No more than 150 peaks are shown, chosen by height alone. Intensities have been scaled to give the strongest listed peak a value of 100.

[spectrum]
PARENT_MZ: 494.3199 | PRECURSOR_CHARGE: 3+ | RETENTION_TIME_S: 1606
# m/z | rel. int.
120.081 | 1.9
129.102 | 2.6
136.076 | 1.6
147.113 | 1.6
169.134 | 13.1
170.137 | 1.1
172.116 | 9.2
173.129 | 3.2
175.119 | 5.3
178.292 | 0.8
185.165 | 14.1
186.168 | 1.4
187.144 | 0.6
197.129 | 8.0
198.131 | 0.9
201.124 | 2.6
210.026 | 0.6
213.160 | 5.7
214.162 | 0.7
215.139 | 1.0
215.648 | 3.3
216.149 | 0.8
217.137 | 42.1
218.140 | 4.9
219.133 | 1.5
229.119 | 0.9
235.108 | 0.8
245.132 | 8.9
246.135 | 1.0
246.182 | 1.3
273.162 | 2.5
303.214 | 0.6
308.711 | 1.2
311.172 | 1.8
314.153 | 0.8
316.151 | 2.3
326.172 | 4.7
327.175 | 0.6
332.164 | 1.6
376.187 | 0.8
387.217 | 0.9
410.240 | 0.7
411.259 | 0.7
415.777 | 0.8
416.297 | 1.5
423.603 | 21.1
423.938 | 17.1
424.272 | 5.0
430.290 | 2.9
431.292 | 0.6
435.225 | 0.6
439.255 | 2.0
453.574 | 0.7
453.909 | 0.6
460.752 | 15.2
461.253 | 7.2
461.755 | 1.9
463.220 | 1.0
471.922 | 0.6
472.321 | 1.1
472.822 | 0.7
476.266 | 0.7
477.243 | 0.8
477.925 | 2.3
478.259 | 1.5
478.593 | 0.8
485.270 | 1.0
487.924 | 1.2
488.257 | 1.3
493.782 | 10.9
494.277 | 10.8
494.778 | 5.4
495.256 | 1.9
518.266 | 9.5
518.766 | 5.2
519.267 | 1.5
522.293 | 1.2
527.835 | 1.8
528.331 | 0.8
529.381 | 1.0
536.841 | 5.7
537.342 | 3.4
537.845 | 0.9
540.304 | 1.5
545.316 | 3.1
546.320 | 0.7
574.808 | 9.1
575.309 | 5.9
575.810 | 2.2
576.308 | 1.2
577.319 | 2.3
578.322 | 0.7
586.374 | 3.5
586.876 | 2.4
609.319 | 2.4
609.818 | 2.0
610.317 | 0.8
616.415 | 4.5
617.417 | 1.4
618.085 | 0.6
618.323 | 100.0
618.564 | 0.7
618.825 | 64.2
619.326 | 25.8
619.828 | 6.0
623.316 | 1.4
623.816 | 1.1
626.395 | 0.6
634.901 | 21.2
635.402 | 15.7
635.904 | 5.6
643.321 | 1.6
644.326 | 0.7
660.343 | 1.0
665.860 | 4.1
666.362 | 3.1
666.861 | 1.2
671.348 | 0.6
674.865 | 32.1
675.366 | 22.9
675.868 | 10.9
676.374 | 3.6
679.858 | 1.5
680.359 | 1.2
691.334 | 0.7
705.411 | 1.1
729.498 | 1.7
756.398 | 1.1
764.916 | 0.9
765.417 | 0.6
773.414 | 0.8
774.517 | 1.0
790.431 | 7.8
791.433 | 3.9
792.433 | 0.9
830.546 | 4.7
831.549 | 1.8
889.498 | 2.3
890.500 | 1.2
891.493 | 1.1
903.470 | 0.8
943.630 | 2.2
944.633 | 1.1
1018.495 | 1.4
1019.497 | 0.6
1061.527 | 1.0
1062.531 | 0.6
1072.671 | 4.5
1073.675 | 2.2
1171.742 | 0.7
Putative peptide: IVPVEITISLLKR (confident)
PTMs: none
Precursor mass error: -0.7 ppm
Share of listed intensity explained: 22%
Cleavages seen: 11 of 12
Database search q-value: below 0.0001
Protein match: UMP-CMP kinase (Cmpk1, Q9DBP5)
Taxon: Mus musculus
Precursor neutral mass: 1479.938 Da
Order not fixed by the main ion series: I1-V2
Explained peaks:
175.119,y1
303.214,y2
416.297,y3
529.381,y4
616.415,y5
308.711,y5++
729.498,y6
830.546,y7
415.777,y7++
943.630,y8
472.321,y8++
1072.671,y9
536.841,y9++
1171.742,y10
586.374,y10++
634.901,y11++
423.603,y11+++
213.160,b2
527.835,y9-H2O++
185.165,a2
186.168,a2 13C
214.162,b2 13C
423.938,y11+++ 13C
424.272,y11+++ 13C2
472.822,y8++ 13C
528.331,y9-H2O++ 13C
537.342,y9++ 13C
537.845,y9++ 13C2
586.876,y10++ 13C
617.417,y5 13C
635.402,y11++ 13C
635.904,y11++ 13C2
831.549,y7 13C
944.633,y8 13C
1073.675,y9 13C
Further peaks fit a co-eluting peptide: MLSLDFLDDVRR (3+, m/z 493.93): b2 245.132, b3 332.164, y3 430.290, y4 545.316, y5 660.343

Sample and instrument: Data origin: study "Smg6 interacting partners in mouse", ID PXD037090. In terms of species, the sample is from Mus musculus. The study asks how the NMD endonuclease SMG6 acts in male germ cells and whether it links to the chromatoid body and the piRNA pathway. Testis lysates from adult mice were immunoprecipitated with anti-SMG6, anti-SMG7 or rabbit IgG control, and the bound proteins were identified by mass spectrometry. Conditions of this sample: material: chromatoid body from testis; genotype: control (Smg6 floxed, Ngn3-Cre negative); extract: DDX4 immunoprecipitation (chromatoid body isolation). Proteins were proteolysed with trypsin. Mass spectrometer: LTQ Orbitrap Elite. Fragmentation method: HCD.